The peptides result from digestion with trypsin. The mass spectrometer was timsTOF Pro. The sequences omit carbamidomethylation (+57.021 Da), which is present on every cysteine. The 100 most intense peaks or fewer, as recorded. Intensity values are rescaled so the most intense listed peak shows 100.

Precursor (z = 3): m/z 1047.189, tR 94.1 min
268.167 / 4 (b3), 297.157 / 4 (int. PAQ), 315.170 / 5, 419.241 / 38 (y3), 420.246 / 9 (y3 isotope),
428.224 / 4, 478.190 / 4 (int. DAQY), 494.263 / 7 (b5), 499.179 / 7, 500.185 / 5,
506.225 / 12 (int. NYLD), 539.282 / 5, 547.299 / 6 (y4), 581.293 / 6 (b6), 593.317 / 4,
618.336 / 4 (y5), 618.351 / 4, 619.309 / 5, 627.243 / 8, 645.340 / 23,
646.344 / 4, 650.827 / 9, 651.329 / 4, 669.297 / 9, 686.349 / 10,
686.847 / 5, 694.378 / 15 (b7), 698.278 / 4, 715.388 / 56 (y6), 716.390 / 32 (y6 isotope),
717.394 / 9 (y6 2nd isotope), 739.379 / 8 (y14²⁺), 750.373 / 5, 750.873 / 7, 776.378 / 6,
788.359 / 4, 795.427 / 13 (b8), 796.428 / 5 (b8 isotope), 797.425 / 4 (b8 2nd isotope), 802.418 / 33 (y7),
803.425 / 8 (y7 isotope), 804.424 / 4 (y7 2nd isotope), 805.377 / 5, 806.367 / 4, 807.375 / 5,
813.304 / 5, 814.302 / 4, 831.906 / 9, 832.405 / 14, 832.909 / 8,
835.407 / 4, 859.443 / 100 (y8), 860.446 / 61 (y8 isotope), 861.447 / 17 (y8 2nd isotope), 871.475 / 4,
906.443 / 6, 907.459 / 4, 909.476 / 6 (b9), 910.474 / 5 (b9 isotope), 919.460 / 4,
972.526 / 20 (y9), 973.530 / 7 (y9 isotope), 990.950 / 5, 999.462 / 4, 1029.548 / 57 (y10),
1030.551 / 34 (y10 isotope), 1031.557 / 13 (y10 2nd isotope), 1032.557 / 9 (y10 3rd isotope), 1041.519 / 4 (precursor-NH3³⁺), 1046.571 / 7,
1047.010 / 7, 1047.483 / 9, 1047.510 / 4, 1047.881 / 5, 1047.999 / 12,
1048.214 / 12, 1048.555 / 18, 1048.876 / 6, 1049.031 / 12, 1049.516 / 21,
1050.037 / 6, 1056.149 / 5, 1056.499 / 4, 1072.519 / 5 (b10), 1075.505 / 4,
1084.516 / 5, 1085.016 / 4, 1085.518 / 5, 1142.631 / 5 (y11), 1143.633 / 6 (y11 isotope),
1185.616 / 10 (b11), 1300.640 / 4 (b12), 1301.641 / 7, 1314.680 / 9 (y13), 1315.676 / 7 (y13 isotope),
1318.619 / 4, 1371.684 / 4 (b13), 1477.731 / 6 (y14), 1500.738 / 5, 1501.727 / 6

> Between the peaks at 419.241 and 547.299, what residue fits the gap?
Between the peaks lies a gap of 128.058, matching glutamine (Q), for which the residue mass is 128.059.

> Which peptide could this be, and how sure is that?
GPIPESLTNYLDAQYYGDIGIGSPAQPFR
Posterior probability: 98%
Other contenders: nothing close

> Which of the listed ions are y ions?
y3, y4, y5, y6, y7, y8, y9, y10, y11, y13 and y14.

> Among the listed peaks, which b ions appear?
b3, b5, b6, b7, b8, b9, b10, b11, b12 and b13.

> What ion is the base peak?
mz=859.443; ion=y8; description=the last 8 residues (GSPAQPFR), charge 1+

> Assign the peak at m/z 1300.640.
m/z 1300.640 is labelled b12, which refers to the first 12 residues (GPIPESLTNYLD), charge 1+.